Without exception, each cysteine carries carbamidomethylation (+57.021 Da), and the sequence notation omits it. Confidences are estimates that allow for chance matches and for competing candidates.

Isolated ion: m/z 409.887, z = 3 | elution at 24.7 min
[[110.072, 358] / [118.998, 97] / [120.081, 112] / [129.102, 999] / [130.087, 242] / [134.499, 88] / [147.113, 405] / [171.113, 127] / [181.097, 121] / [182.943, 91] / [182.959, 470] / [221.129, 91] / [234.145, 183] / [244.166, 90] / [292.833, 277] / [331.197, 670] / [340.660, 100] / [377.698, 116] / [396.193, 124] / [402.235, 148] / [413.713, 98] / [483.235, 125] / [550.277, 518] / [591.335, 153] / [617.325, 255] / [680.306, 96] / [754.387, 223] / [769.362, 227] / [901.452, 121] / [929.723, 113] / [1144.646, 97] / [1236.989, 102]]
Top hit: KPTFHNTAPSK (99%)
PTMs: none
Molecular formula: C55H86N16O16
Monoisotopic mass: 1226.6408 Da
Intensity explained: 65%
From protein: Uncharacterized protein YKL023C-A (YKL023C-A, Q2V2P3)
Location: 16-26
Observed mass: 1226.639 Da
Residues whose order the peaks leave open: P2-T3, N6-T7
Assignments: 147.11 = y1 +K, 234.15 = y2 +S, 331.20 = y3 +P, 402.24 = y4 +A, 617.33 = y6 +NT, 754.39 = y7 +H, 377.70 = y7++, 901.45 = y8 +F, 550.28 = y10++ +PT, 413.71 = b7++, 129.10 = y1-H2O, 130.09 = y1-NH3, 483.24 = internal PTFH, 110.07 = immonium H, 120.08 = immonium F

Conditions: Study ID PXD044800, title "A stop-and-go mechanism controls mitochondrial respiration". Taxon: Saccharomyces cerevisiae. Sample details: material: mitochondria. The proteins underwent trypsin digestion. Acquisition was done on Orbitrap Exploris 480.